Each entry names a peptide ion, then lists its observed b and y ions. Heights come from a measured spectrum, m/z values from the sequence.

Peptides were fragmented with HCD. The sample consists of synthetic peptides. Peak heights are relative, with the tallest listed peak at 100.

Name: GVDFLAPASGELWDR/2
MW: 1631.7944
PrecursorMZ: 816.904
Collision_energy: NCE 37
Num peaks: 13
157.097 16 b2
175.119 63 y1
272.124 44 b3
290.146 5 y2
419.193 5 b4
515.751 4 y9²⁺
589.309 12 y4
775.373 4 y6
862.405 11 y7
933.442 10 y8
1030.495 100 y9
1101.532 38 y10
1214.616 10 y11

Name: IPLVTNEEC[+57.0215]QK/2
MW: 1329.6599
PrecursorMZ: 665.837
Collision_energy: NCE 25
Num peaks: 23
147.113 2 y1
211.144 20 b2
275.171 1 y2
324.228 10 b3
423.297 8 b4
435.202 4 y3
454.693 1 y7²⁺
504.227 1 y8²⁺
524.344 2 b5
560.769 2 y9²⁺
564.245 5 y4
609.295 100 y10²⁺
638.387 1 b6
693.287 3 y5
767.430 2 b7
807.330 8 y6
896.472 2 b8
908.378 33 y7
1007.446 22 y8
1056.503 1 b9
1120.530 18 y9
1184.562 1 b10
1217.583 7 y10

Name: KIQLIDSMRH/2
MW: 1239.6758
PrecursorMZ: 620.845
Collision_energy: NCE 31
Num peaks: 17
156.077 82 y1
242.186 26 b2
312.178 8 y2
370.245 21 b3
483.329 16 b4
500.256 25 y8²⁺
530.250 65 y4
543.310 16 b9²⁺
556.798 19 y9²⁺
596.413 13 b5
645.277 70 y5
711.440 13 b6
758.361 80 y6
871.445 75 y7
999.504 100 y8
1085.614 14 b9
1112.588 39 y9

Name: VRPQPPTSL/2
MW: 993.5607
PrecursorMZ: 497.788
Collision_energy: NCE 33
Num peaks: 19
132.102 19 y1
219.134 32 y2
241.148 6 b4²⁺
256.177 17 b2
289.674 20 b5²⁺
320.182 1 y3
338.200 4 b6²⁺
353.230 3 b3
388.724 4 b7²⁺
417.234 8 y4
432.240 2 b8²⁺
481.288 100 b4
514.287 54 y5
578.341 8 b5
675.394 1 b6
739.398 2 y7
776.441 30 b7
863.473 13 b8
895.500 1 y8

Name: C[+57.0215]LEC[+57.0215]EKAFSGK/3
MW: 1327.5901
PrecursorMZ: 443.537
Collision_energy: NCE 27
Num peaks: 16
147.113 24 y1
204.134 15 y2
219.621 5 y4²⁺
274.122 14 b2
291.166 16 y3
319.187 6 y6²⁺
383.708 5 y7²⁺
403.165 6 b3
438.235 20 y4
463.724 48 y8²⁺
509.272 30 y5
528.245 100 y9²⁺
584.787 52 y10²⁺
637.367 10 y6
766.409 8 y7
926.440 5 y8

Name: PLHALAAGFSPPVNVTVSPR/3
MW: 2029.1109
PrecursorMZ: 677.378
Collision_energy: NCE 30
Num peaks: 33
175.119 1 y1
211.144 3 b2
272.172 2 y2
280.164 1 y5²⁺
337.703 2 b7²⁺
348.203 2 b3
359.204 5 y3
366.214 2 b8²⁺
419.240 5 b4
439.748 2 b9²⁺
458.272 4 y4
483.264 3 b10²⁺
484.780 6 y9²⁺
531.790 4 b11²⁺
532.324 6 b5
533.306 100 y10²⁺
559.320 16 y5
576.822 3 y11²⁺
580.317 1 b12²⁺
603.361 7 b6
658.388 4 y6
674.398 7 b7
686.872 1 b14²⁺
731.420 11 b8
736.406 1 b15²⁺
772.431 13 y7
871.500 4 y8
878.488 8 b9
965.520 14 b10
968.552 21 y9
1065.605 11 y10
1152.637 2 y11
1258.694 1 b13

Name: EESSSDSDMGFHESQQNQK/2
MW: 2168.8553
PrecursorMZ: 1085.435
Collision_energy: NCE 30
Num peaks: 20
147.113 9 y1
259.092 13 b2
275.171 16 y2
389.214 17 y3
517.273 13 y4
667.301 15 y11²⁺
732.363 68 y6
768.331 44 y13²⁺
861.406 47 y7
869.360 15 y15²⁺
912.876 36 y16²⁺
956.392 63 y17²⁺
998.465 100 y8
1145.533 11 y9
1202.555 70 y10
1309.464 15 b12
1333.595 51 y11
1438.506 11 b13
1535.654 12 y13
1650.681 12 y14